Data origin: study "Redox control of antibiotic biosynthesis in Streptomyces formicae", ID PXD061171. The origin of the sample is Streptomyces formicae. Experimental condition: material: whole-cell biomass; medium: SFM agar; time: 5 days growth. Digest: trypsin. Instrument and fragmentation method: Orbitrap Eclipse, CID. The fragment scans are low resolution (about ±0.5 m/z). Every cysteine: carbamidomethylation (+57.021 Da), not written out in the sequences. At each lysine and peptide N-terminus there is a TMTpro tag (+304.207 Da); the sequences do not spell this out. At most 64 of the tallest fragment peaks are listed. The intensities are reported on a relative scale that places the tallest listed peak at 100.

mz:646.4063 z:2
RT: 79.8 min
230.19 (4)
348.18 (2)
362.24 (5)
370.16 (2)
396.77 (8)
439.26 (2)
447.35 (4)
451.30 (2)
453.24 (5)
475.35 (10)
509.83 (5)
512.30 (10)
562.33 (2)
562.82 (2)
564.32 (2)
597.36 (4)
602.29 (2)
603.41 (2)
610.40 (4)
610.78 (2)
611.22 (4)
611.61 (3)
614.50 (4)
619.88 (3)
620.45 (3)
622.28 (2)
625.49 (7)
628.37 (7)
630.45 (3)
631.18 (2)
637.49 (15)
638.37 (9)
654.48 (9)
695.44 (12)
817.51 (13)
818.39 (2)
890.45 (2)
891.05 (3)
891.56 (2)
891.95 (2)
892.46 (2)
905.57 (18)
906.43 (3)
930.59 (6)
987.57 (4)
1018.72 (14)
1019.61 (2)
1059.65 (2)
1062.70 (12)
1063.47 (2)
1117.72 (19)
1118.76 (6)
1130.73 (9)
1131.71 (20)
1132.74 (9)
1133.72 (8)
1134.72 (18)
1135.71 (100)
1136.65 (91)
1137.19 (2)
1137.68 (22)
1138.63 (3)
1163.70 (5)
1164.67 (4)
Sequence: GLYGPLIVR
Certainty: 99%
Elemental formula: C55[13C]7H103N13[15N]2O14 | Monoisotopic mass: 1290.7984 Da | Matched intensity: 28% | Backbone bonds with an ion: 7 of 8 | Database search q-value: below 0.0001 | Protein: Multicopper oxidase (KY5_7054, A0A291QKH4) | Neutral mass: 1290.798 Da | Residues the ladder does not order: P5-L6
Annotation: y5 597.36, y6 654.48, y7 817.51, y8 930.59, b1 362.24, b2 475.35, b3 638.37, b4 695.44, b6 905.57, b7 1018.72, b8 1117.72, b3-H2O 620.45, a2 447.35, a3 610.40, precursor-H2O^2 637.49, y7 M+1 818.39, b6 M+1 906.43, b7 M+1 1019.61, b8 M+1 1118.76